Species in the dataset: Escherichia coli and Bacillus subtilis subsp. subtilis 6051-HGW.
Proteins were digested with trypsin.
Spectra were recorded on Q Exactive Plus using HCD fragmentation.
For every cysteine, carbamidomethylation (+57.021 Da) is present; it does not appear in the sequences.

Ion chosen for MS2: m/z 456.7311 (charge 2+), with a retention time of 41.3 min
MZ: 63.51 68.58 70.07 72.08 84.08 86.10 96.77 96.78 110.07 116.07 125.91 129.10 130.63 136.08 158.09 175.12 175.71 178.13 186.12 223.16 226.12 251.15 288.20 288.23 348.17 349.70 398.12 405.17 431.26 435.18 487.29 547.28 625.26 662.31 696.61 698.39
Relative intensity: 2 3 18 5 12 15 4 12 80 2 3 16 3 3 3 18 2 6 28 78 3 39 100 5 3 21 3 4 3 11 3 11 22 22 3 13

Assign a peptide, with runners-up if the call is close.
{"HIDSGDIR": 0.98}

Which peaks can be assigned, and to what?
y2 = 288.20; imm H = 110.07; a2 = 223.16; b2 = 251.15; b6 = 625.26; y6 = 662.31; y1 = 175.12; imm L/I = 86.10; y5 = 547.28; b3-H2O = 348.17; y1-NH3 = 158.09

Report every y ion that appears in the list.
y1, y2, y5 and y6.

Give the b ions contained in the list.
b2 and b6.